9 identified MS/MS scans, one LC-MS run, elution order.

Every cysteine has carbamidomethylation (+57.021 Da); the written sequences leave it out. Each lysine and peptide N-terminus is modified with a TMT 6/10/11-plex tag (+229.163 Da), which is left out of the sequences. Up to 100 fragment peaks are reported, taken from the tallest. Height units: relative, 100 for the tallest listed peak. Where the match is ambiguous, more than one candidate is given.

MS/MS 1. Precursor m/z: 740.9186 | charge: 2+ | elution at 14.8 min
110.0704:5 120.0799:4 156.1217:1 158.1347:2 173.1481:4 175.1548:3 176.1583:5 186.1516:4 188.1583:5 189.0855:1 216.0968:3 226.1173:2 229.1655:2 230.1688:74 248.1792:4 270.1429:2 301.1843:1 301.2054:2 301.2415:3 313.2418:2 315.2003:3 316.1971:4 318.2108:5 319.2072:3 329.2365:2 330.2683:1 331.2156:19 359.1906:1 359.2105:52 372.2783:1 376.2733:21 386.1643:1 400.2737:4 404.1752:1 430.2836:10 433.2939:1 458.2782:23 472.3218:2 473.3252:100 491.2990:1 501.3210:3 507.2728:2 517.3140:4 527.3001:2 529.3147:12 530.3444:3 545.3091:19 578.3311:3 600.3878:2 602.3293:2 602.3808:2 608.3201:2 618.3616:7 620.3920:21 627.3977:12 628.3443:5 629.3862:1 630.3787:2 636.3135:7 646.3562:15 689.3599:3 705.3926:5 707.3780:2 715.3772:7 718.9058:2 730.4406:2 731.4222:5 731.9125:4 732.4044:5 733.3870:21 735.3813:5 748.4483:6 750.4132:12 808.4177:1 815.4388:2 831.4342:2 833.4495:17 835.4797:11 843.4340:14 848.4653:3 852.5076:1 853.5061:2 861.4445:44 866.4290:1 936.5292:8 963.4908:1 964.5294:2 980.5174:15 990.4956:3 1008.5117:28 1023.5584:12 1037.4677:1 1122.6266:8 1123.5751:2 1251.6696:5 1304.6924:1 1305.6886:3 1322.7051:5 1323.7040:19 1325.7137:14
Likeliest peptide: EVSTSQFPK
Estimated confidence: almost certain
Close rivals: -
Mods: only the fixed ones | Precursor mass error: -7.6 ppm | Share of listed intensity explained: 73% | Residues the ladder does not order: none
Annotation: {"imm F": 120.0799, "int(ST)": 189.0855, "int(SQ)": 216.0968, "cleaved tag": 230.1688, "a1": 331.2156, "b1": 359.2105, "y1": 376.2733, "int(STSQ)": 404.1752, "a2": 430.2836, "b2": 458.2782, "y2": 473.3252, "a3": 517.3140, "b3-H2O": 527.3001, "b3": 545.3091, "y3-H2O": 602.3808, "a4": 618.3616, "y3": 620.3920, "b4-H2O": 628.3443, "b4": 646.3562, "a5": 705.3926, "b5-H2O": 715.3772, "y4-H2O": 730.4406, "y4-NH3": 731.4222, "precursor-H2O++": 731.9125, "precursor-NH3++": 732.4044, "b5": 733.3870, "y4": 748.4483, "a6": 833.4495, "y5": 835.4797, "b6-H2O": 843.4340, "b6": 861.4445, "y6": 936.5292, "a7": 980.5174, "b7-H2O": 990.4956, "b7": 1008.5117, "y7": 1023.5584, "y8": 1122.6266}

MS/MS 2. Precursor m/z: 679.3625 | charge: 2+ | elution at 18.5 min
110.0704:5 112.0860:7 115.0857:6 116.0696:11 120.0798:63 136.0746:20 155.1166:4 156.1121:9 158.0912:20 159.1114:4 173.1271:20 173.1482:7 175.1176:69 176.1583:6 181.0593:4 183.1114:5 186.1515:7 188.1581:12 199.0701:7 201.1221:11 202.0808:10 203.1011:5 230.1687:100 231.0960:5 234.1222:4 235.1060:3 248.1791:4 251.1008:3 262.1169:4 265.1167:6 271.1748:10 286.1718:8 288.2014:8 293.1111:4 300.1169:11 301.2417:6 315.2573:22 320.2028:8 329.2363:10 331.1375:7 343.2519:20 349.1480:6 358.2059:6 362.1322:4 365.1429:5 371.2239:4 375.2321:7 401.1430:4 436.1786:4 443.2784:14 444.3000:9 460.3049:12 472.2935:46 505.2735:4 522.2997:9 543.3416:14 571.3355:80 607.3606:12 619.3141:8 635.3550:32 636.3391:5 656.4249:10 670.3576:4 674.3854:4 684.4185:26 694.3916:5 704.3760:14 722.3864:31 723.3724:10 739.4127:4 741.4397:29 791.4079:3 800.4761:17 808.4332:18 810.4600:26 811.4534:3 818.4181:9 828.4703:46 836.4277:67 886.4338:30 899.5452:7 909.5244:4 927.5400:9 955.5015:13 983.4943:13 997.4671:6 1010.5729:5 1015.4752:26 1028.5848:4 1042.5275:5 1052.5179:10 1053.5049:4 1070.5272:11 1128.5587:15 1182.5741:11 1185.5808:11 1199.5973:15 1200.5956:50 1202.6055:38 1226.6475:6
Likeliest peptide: LEYSNFSIR
Estimated confidence: almost certain
Close rivals: -
Mods: only the fixed ones | Precursor mass error: -10.0 ppm | Share of listed intensity explained: 58% | Residues the ladder does not order: none
Annotation: {"imm R-NH3": 112.0860, "imm F": 120.0798, "imm Y": 136.0746, "y1-NH3": 158.0912, "int(SI-CO)": 173.1271, "y1": 175.1176, "int(SI-H2O)": 183.1114, "int(SI)": 201.1221, "int(SN)": 202.0808, "cleaved tag": 230.1687, "int(NF-CO)": 234.1222, "int(FS)": 235.1060, "int(YS)": 251.1008, "int(NF)": 262.1169, "int(EY-CO)": 265.1167, "y2-NH3": 271.1748, "y2": 288.2014, "int(EY)": 293.1111, "a1": 315.2573, "int(SNF-H2O)": 331.1375, "b1": 343.2519, "int(SNF)": 349.1480, "y3-NH3": 358.2059, "int(YSN)": 365.1429, "y3": 375.2321, "int(SNFS)": 436.1786, "a2": 444.3000, "b2": 472.2935, "y4-NH3": 505.2735, "y4": 522.2997, "a3": 607.3606, "y5-NH3": 619.3141, "b3": 635.3550, "y5": 636.3391, "precursor-H2O++": 670.3576, "a4": 694.3916, "b4-H2O": 704.3760, "b4": 722.3864, "y6": 723.3724, "a5": 808.4332, "b5-H2O": 818.4181, "b5": 836.4277, "y7": 886.4338, "a6": 955.5015, "b6": 983.4943, "y8-H2O": 997.4671, "y8": 1015.4752, "a7": 1042.5275, "b7-H2O": 1052.5179, "b7-NH3": 1053.5049, "b7": 1070.5272}

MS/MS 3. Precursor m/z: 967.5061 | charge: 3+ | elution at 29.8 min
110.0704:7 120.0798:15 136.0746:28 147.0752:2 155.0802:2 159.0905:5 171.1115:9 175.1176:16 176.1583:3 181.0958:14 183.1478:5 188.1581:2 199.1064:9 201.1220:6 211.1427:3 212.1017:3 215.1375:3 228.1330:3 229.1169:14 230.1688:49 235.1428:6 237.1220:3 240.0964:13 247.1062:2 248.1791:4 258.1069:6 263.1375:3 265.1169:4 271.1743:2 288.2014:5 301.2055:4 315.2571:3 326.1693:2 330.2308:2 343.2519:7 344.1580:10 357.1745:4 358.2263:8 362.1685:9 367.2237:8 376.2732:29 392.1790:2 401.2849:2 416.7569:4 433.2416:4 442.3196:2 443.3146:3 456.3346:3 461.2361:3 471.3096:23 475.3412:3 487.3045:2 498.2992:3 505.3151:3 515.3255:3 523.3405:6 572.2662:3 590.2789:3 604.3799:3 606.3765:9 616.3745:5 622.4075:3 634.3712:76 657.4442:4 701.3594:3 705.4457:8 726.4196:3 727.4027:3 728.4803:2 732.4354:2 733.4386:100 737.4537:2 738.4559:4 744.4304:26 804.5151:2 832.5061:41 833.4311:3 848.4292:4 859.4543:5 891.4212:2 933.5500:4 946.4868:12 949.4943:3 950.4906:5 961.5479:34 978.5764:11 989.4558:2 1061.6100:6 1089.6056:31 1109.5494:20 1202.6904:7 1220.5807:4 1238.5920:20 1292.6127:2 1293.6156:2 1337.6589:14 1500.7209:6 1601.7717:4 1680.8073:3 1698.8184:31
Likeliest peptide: GALYVVEQIPTYVEYSDQTNILR
Estimated confidence: almost certain
Close rivals: -
Mods: only the fixed ones | Precursor mass error: -7.1 ppm | Share of listed intensity explained: 80% | Residues the ladder does not order: G1-A2
Annotation: {"imm Y": 136.0746, "int(PT-CO)": 171.1115, "y1": 175.1176, "int(PT-H2O)": 181.0958, "int(IP-CO)": 183.1478, "int(PT)": 199.1064, "int(VE-CO)": 201.1220, "int(IP)": 211.1427, "int(NI)": 228.1330, "int(VE)": 229.1169, "cleaved tag": 230.1688, "int(YV-CO)": 235.1428, "int(TY-CO)": 237.1220, "int(EQ-H2O)": 240.0964, "int(TY-H2O)": 247.1062, "int(EQ)": 258.1069, "int(YV)": 263.1375, "int(TY)": 265.1169, "y2-NH3": 271.1743, "y2": 288.2014, "a2": 330.2308, "int(PTY-H2O)": 344.1580, "int(VEQ)": 357.1745, "b2": 358.2263, "int(PTY)": 362.1685, "int(YVE)": 392.1790, "y3": 401.2849, "a3": 443.3146, "int(PTYV)": 461.2361, "b3": 471.3096, "y4-NH3": 498.2992, "y4": 515.3255, "int(PTYVE)": 590.2789, "a4": 606.3765, "y5": 616.3745, "b4": 634.3712, "a5": 705.4457, "y6-H2O": 726.4196, "y6-NH3": 727.4027, "b5": 733.4386, "y6": 744.4304, "a6": 804.5151, "b6": 832.5061, "y21+++": 848.4292, "y7": 859.4543, "a7": 933.5500, "y8": 946.4868, "b7": 961.5479, "a8": 1061.6100, "b8": 1089.6056, "y9": 1109.5494, "b9": 1202.6904, "y10-H2O": 1220.5807, "y10": 1238.5920, "y11": 1337.6589, "y12": 1500.7209, "y13": 1601.7717, "y14-H2O": 1680.8073, "y14": 1698.8184}

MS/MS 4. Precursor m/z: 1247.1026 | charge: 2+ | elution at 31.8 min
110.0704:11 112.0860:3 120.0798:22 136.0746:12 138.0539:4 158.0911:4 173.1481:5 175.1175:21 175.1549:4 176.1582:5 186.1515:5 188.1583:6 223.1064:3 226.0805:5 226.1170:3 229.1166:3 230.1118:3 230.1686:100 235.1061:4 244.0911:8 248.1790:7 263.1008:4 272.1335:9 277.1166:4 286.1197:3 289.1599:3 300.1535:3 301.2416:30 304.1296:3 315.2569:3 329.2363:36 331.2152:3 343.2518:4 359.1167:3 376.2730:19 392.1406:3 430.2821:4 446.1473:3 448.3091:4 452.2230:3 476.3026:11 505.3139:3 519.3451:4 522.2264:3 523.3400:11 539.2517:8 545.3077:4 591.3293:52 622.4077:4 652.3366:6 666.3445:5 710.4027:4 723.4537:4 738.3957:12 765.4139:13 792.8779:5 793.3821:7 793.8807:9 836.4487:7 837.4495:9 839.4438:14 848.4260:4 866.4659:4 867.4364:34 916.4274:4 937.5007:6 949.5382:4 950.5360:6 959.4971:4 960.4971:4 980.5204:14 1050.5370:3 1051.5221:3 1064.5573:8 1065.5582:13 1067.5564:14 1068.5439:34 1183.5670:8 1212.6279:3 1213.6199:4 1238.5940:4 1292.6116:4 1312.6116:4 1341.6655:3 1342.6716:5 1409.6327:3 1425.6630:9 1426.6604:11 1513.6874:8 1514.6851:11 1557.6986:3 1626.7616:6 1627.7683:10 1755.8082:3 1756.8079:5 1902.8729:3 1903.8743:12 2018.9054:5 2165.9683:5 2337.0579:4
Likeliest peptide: VFDFELSNEDMATLLSYNR
Estimated confidence: almost certain
Close rivals: -
Mods: only the fixed ones | Precursor mass error: -7.6 ppm | Share of listed intensity explained: 70% | Residues the ladder does not order: none
Annotation: {"imm R-NH3": 112.0860, "imm F": 120.0798, "imm Y": 136.0746, "y1-NH3": 158.0911, "y1": 175.1175, "int(NE-H2O)": 226.0805, "cleaved tag": 230.1686, "int(FD-CO)": 235.1061, "int(NE)": 244.0911, "int(FD)": 263.1008, "y2-NH3": 272.1335, "int(FE)": 277.1166, "int(MAT-H2O)": 286.1197, "y2": 289.1599, "a1": 301.2416, "int(MAT)": 304.1296, "b1": 329.2363, "int(NED)": 359.1167, "int(DFE)": 392.1406, "int(SNED)": 446.1473, "a2": 448.3091, "y3": 452.2230, "b2": 476.3026, "y4-NH3": 522.2264, "y4": 539.2517, "b3": 591.3293, "y5": 652.3366, "a4": 710.4027, "b4": 738.3957, "y6": 765.4139, "a5": 839.4438, "y7": 866.4659, "b5": 867.4364, "y8": 937.5007, "b6": 980.5204, "y9-H2O": 1050.5370, "y9-NH3": 1051.5221, "b7": 1067.5564, "y9": 1068.5439, "y10": 1183.5670, "precursor-NH3++": 1238.5940, "y11": 1312.6116, "y12-NH3": 1409.6327, "b10": 1425.6630, "y12": 1426.6604, "y13": 1513.6874, "y13 M+1": 1514.6851, "y14": 1626.7616, "y14 M+1": 1627.7683, "y15": 1755.8082, "y15 M+1": 1756.8079, "y16": 1902.8729}

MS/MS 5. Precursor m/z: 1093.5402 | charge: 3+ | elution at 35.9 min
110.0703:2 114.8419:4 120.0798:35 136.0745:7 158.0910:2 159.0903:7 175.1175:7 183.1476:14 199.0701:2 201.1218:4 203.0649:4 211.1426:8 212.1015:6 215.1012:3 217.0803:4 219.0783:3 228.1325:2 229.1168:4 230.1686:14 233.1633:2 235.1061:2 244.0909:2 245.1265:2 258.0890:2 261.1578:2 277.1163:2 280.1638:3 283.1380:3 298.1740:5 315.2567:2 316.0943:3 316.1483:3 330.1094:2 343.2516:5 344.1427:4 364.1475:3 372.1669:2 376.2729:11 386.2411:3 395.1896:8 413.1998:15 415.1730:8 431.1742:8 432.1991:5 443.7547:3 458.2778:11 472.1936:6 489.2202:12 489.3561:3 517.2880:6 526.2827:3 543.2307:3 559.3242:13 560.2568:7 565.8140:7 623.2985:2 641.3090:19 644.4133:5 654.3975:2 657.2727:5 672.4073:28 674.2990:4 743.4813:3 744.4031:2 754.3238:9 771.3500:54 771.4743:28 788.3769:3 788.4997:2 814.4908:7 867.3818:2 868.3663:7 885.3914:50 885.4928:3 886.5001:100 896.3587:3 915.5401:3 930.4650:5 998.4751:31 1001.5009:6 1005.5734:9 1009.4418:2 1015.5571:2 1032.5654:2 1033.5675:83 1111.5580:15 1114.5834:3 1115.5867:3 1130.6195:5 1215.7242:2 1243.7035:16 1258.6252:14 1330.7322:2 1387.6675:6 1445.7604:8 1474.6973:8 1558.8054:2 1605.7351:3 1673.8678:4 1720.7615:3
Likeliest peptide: LDTLVDFPISDLDMSEFLINPNAGPCR
Estimated confidence: almost certain
Close rivals: -
Mods: only the fixed ones | Precursor mass error: -6.5 ppm | Share of listed intensity explained: 86% | Residues the ladder does not order: P25-C26
Annotation: {"imm F": 120.0798, "y1-NH3": 158.0910, "y1": 175.1175, "int(PI-CO)": 183.1476, "int(DT-H2O)": 199.0701, "int(IS)": 201.1218, "int(SD)": 203.0649, "int(PI)": 211.1426, "int(NP)": 212.1015, "int(VD)": 215.1012, "int(DT)": 217.0803, "int(MS)": 219.0783, "int(IN)": 228.1325, "int(DL)": 229.1168, "cleaved tag": 230.1686, "int(FL-CO)": 233.1633, "int(FP)": 245.1265, "int(PC)": 258.0890, "int(FL)": 261.1578, "int(EF)": 277.1163, "int(PIS-H2O)": 280.1638, "int(PNA)": 283.1380, "int(PIS)": 298.1740, "a1": 315.2567, "int(ISD)": 316.1483, "b1": 343.2516, "int(DLD)": 344.1427, "int(SEF)": 364.1475, "int(PISD)": 413.1998, "y3-NH3": 415.1730, "int(SDLD)": 431.1742, "y3": 432.1991, "b2": 458.2778, "y4-NH3": 472.1936, "y4": 489.2202, "int(PISDL)": 526.2827, "y5-NH3": 543.2307, "b3": 559.3242, "y5": 560.2568, "int(PISDLD)": 641.3090, "a4": 644.4133, "b4-H2O": 654.3975, "y6-NH3": 657.2727, "b4": 672.4073, "y6": 674.2990, "a5": 743.4813, "y7-NH3": 754.3238, "y7": 771.3500, "b5": 771.4743, "y8-NH3": 868.3663, "y8": 885.3914, "b6": 886.5001, "y9": 998.4751, "a7": 1005.5734, "y18-H2O++": 1009.4418, "b7-H2O": 1015.5571, "b7": 1033.5675, "y10": 1111.5580, "b8": 1130.6195, "b9": 1243.7035, "y11": 1258.6252, "b10": 1330.7322, "y12": 1387.6675, "b11": 1445.7604, "y13": 1474.6973, "y14": 1605.7351, "b13": 1673.8678, "y15": 1720.7615}

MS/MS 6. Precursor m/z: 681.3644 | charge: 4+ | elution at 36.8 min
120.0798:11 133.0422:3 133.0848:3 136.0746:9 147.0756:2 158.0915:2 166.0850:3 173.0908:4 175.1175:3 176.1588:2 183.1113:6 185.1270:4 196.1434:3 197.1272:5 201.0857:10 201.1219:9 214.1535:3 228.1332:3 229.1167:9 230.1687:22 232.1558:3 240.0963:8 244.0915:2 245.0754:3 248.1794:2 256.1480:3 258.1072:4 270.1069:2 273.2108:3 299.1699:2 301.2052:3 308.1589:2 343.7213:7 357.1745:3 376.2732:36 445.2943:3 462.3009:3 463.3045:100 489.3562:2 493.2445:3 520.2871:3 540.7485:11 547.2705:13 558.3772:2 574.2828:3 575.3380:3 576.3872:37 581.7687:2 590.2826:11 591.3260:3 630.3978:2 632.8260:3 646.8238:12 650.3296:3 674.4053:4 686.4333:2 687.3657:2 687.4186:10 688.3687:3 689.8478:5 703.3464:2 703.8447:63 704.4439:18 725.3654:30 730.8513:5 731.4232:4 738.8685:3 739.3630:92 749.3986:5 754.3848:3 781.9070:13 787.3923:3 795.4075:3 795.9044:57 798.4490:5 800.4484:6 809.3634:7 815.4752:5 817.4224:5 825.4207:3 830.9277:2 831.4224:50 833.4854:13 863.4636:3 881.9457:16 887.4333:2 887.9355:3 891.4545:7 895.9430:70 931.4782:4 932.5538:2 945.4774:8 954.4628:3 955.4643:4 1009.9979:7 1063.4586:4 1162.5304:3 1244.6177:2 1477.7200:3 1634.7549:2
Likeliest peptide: AMDFDRDVLNALAEVEQLSK
Estimated confidence: almost certain
Close rivals: -
Mods: only the fixed ones | Precursor mass error: -4.7 ppm | Share of listed intensity explained: 78% | Residues the ladder does not order: M2-D3, F4-D5, R6-D7
Annotation: {"imm F": 120.0798, "int(AE-CO)": 173.0908, "int(LS-H2O)": 183.1113, "int(AL)": 185.1270, "int(AE)": 201.0857, "int(LS)": 201.1219, "int(LN)": 228.1332, "int(EV)": 229.1167, "cleaved tag": 230.1687, "y2++": 232.1558, "int(EQ-H2O)": 240.0963, "int(EQ)": 258.1072, "a1": 273.2108, "int(LNA)": 299.1699, "b1": 301.2052, "y4-H2O++": 343.7213, "int(VEQ)": 357.1745, "y1": 376.2732, "y2-H2O": 445.2943, "y2": 463.3045, "b7++": 540.7485, "b3": 547.2705, "y3-H2O": 558.3772, "y3": 576.3872, "b8-NH3++": 581.7687, "b8++": 590.2826, "b9++": 646.8238, "y4-H2O": 686.4333, "y4-NH3": 687.4186, "b10++": 703.8447, "y4": 704.4439, "b11-NH3++": 730.8513, "b11++": 739.3630, "b12-NH3++": 787.3923, "b12++": 795.9044, "b5": 809.3634, "y5-H2O": 815.4752, "b13++": 831.4224, "y5": 833.4854, "b14-NH3++": 887.4333, "b14-NH3++ M+1": 887.9355, "b14++": 895.9430, "y6": 932.5538, "b15++": 945.4774, "b16++": 1009.9979, "b7-NH3": 1063.4586, "b8-NH3": 1162.5304, "b11": 1477.7200}

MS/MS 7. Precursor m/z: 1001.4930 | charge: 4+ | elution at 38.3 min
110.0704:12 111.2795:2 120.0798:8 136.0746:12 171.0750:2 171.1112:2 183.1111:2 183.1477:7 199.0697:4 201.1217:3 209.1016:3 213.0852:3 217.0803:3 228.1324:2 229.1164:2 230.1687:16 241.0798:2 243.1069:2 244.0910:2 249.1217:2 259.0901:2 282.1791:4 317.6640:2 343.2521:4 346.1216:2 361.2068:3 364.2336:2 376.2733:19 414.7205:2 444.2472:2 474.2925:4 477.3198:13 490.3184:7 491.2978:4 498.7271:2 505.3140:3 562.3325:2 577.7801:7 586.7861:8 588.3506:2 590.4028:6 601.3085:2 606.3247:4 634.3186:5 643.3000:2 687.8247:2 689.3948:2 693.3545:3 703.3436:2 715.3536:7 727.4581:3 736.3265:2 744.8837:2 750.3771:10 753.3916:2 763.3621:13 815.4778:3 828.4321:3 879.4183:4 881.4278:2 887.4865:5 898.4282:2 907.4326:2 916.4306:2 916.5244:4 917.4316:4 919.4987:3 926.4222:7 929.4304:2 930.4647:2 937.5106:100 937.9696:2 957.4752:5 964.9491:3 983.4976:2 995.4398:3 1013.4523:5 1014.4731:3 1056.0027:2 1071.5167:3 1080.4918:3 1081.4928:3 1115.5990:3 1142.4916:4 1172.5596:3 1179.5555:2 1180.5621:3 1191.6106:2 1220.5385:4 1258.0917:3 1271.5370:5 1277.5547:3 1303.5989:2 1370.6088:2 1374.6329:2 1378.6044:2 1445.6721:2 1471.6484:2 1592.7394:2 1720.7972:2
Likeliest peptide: GGAGENLENTMAAFQHAVTIGTDMLELDCHITK
Estimated confidence: almost certain
Close rivals: -
Mods: only the fixed ones | Precursor mass error: -6.5 ppm | Share of listed intensity explained: 30% | Residues the ladder does not order: G1-E5, G21-D23, M24-E26, L27-D28
Annotation: {"imm H": 110.0704, "imm F": 120.0798, "cleaved tag": 230.1687, "y4++": 364.2336, "y1": 376.2733, "y5++": 444.2472, "y2": 477.3198, "y3": 590.4028, "b5": 601.3085, "b6": 715.3536, "y4": 727.4581, "y10++": 744.8837, "b7": 828.4321, "y13++": 881.4278, "y5": 887.4865, "b16++": 929.4304, "y14++": 937.9696, "b8": 957.4752, "b17++": 964.9491, "b18++": 1014.4731, "b19-H2O++": 1056.0027, "b9": 1071.5167, "y7": 1115.5990, "b10": 1172.5596, "b23++": 1258.0917, "b11": 1303.5989, "b12": 1374.6329, "b13": 1445.6721, "b14": 1592.7394, "b15": 1720.7972}

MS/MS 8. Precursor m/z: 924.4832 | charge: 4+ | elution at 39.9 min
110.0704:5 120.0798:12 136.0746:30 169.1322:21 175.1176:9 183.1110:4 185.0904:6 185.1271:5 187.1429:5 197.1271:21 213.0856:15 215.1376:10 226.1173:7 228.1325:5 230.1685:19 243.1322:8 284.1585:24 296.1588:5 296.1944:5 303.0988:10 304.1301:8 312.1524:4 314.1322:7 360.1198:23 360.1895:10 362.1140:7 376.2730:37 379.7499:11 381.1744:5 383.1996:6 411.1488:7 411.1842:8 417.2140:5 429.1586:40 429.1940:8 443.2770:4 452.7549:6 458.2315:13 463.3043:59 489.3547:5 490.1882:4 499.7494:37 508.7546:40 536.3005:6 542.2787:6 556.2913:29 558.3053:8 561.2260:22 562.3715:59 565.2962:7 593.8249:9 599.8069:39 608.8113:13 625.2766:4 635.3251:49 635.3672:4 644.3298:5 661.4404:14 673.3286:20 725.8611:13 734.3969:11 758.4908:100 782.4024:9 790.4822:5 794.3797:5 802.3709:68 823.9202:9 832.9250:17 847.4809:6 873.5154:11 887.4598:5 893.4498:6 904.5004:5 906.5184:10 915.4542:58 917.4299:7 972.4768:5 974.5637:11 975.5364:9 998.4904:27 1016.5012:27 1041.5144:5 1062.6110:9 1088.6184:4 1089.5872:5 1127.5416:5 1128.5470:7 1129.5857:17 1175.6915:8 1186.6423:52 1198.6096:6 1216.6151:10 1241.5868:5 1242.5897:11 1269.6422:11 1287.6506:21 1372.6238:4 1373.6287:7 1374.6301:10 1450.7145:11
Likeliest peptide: GGVDDEITLSAYITMALLESSLPDTDPVVSK
Estimated confidence: almost certain
Close rivals: -
Mods: only the fixed ones | Precursor mass error: -7.6 ppm | Share of listed intensity explained: 58% | Residues the ladder does not order: G1-V3, I13-L22
Annotation: {"imm Y": 136.0746, "int(PV-CO)": 169.1322, "int(PD-CO)": 185.0904, "int(AL)": 185.1271, "int(IT-CO)": 187.1429, "int(PV)": 197.1271, "int(PD)": 213.0856, "int(IT)": 215.1376, "cleaved tag": 230.1685, "int(EI)": 243.1322, "int(PVV)": 296.1944, "int(TMA)": 304.1301, "int(DPV)": 312.1524, "int(PDT)": 314.1322, "y1": 376.2730, "y5++": 379.7499, "int(ITMA)": 417.2140, "int(PDTD)": 429.1586, "b3": 443.2770, "y2": 463.3043, "b4": 558.3053, "y3": 562.3715, "y9++": 593.8249, "int(PDTDPV)": 625.2766, "y4": 661.4404, "b5": 673.3286, "y5": 758.4908, "b6": 802.3709, "y6": 873.5154, "a7": 887.4598, "b7": 915.4542, "y7": 974.5637, "b8-H2O": 998.4904, "b8": 1016.5012, "y8": 1089.5872, "b9": 1129.5857, "y9": 1186.6423, "b10-H2O": 1198.6096, "b10": 1216.6151, "b11-H2O": 1269.6422, "b11": 1287.6506, "b12": 1450.7145}

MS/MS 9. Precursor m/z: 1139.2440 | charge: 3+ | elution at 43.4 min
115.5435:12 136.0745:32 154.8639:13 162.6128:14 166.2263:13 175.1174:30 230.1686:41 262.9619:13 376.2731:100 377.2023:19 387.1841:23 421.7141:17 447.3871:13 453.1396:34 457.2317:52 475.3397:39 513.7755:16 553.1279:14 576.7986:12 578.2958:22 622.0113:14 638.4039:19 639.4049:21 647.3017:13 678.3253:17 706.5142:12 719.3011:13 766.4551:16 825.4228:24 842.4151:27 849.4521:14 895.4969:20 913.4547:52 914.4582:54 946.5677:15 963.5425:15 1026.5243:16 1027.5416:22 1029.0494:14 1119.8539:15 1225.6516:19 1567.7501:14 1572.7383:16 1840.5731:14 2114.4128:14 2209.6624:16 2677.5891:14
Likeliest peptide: M[+15.9949]PDGPVALEESYSAVMGIVTEVEQYVK
Estimated confidence: highly likely
Close rivals: -
Mods: oxidation on M1 | Precursor mass error: -7.1 ppm | Share of listed intensity explained: 43% | Residues the ladder does not order: P2-V6, E9-V22
Annotation: {"imm Y": 136.0745, "cleaved tag": 230.1686, "y1": 376.2731, "b1": 377.2023, "y2": 475.3397, "y3": 638.4039, "y4": 766.4551, "b6": 842.4151, "b7-CH4SO": 849.4521, "y5": 895.4969, "b7": 913.4547, "b7 M+1": 914.4582, "b8": 1026.5243}

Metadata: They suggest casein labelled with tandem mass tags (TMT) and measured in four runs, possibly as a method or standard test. Protease used: trypsin. The data were collected using HCD fragmentation.